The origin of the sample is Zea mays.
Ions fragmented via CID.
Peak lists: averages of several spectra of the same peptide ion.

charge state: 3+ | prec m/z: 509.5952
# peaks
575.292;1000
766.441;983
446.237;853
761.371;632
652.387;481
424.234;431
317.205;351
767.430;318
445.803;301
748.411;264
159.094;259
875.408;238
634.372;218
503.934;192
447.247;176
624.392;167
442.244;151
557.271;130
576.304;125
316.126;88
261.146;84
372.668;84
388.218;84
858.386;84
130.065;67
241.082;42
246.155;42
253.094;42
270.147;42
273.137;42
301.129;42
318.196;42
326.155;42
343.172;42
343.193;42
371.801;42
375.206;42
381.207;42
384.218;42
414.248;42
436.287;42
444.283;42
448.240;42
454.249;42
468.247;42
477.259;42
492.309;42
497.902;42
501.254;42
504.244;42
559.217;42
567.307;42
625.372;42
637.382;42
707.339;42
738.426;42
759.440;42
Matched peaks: 246.155 is y2 +AR | 317.205 is y3 +A | 159.094 is y3 2+ | 446.237 is y4 +E | 575.292 is y5 +E | 761.371 is y6 +W | 875.408 is y7 +N | 343.172 is b3 +EGR | 442.244 is b4 +V | 270.147 is b5 2+ +P | 652.387 is b6 +L | 766.441 is b7 +N | 557.271 is y5-H2O | 372.668 is y6-NH3 2+ | 858.386 is y7-NH3 | 326.155 is b3-NH3 | 424.234 is b4-H2O | 261.146 is b5-H2O 2+ | 634.372 is b6-H2O | 748.411 is b7-H2O | 375.206 is b7-NH3 2+ | 468.247 is b8-NH3 2+ | 414.248 is a4 | 624.392 is a6 | 738.426 is a7 | 503.934 is p-NH3 3+ | 273.137 is int. NW-CO | 301.129 is int. NW | 559.217 is int. NWEE | 447.247 is y4 M+1 | 576.304 is y5 M+1
Top hit: EGRVPLNWEEAAR
Probability correct: 99%
Other candidates: -
Molecular formula: C66H103N21O21
Bonds covered: 9 of 12
Order taken from the database: E1-R3, A12-R13